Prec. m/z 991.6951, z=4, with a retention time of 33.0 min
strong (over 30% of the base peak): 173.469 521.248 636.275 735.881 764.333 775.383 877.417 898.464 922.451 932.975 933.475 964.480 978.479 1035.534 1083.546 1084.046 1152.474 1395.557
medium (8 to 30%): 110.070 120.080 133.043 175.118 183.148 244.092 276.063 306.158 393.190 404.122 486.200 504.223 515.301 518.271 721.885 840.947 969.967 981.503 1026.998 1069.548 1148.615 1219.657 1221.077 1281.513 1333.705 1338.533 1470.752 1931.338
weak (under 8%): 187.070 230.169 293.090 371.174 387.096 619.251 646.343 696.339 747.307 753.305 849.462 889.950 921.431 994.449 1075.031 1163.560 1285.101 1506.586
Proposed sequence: (tmt)-EGVMEFLLANHPLDC(cam)PIC(cam)DQGGEC(cam)DLQDQSMR 99%
Elemental formula: C161[13C]4H260N45[15N]O57S5
Calculated monoisotopic mass: 3962.7569 Da
Mass error: -1.4 ppm
Intensity explained: 81%
Bonds covered: 27 of 31
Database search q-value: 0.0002
Species: Chaetomium thermophilum
Assigned peaks: {"y1": 175.118, "y2": 306.158, "y3": 393.190, "y4": 521.248, "y5": 636.275, "y6": 764.333, "y7": 877.417, "y9": 1152.474, "y10": 1281.513, "y11": 1338.533, "y12": 1395.557, "b3": 515.301, "b4": 646.343, "b5": 775.383, "b6": 922.451, "b7": 1035.534, "b8": 1148.615, "b9": 1219.657, "b10": 1333.705, "b11": 1470.752, "b11^2+": 735.881, "b13^2+": 840.947, "b14^2+": 898.464, "b15^2+": 978.479, "b16^2+": 1026.998, "b17^2+": 1083.546, "b18^2+": 1163.560, "b19^2+": 1221.077, "b20^2+": 1285.101, "y4-NH3": 504.223, "y5-NH3": 619.251, "y6-NH3": 747.307, "y13-NH3": 1506.586, "y13-H2O^2+": 753.305, "b14-NH3^2+": 889.950, "b15-NH3^2+": 969.967, "b17-NH3^2+": 1075.031, "int(GE)": 187.070, "int(DQ)": 244.092, "int(DC(cam))": 276.063, "int(C(cam)PI)": 371.174, "int(C(cam)DQ)": 404.122, "int(PLDC(cam))": 486.200, "int(PLDC(cam)PI)": 696.339, "imm H": 110.070, "imm F": 120.080, "imm C(cam)": 133.043, "whole tag": 230.169, "b17^2+ isotope": 1084.046}

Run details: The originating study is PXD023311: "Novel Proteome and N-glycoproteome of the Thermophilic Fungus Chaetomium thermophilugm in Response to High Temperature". Derived from Thermochaetoides thermophila. Sample conditions: strain: CGMCC 3.17990; material: mycelium; medium: CCM medium; time: 3 days growth; temperature: 30, 50 and 55 °C mixed in one TMT set; fraction: 10. The digesting enzyme was trypsin. The spectra come from Q Exactive Plus, and fragmentation was by HCD.